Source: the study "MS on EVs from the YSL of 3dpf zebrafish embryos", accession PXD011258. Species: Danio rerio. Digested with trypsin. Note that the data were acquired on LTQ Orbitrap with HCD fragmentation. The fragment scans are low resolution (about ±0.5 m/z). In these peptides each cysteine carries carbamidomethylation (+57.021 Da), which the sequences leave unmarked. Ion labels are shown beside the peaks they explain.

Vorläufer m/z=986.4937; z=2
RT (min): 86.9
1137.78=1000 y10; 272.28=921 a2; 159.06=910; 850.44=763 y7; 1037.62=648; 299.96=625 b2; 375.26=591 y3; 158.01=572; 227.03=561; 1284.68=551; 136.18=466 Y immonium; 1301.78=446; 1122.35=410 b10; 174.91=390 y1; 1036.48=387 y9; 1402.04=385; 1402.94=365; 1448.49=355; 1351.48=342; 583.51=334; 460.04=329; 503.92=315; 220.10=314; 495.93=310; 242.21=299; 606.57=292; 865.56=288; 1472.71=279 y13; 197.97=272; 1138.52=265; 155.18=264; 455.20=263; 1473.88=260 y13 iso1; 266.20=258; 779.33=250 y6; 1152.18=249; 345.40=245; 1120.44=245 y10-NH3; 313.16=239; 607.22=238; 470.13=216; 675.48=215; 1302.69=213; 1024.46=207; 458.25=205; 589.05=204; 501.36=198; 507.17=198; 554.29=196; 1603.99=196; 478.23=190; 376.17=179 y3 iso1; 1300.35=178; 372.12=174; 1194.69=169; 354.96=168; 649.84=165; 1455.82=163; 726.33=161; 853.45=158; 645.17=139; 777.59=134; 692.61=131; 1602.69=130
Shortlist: {"WLAEATYTGEALQYSLR": "secure, 99%"}
Elemental formula: C90H134N22O28
Theoretical neutral mass: 1970.9738 Da
Mass error: -0.5 ppm
Explained intensity: 33%
Backbone bonds with an ion: 8 of 16
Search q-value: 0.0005
Protein: Collagen alpha-1(VI) chain (col6a1, A0AB32U3A8)
Location: 723-739
Organism: Danio rerio
Precursor neutral mass: 1970.973 Da
Residues the ladder does not order: W1-L2, A3-E4, A5-Y7, G9-E10, L12-Y14, S15-L16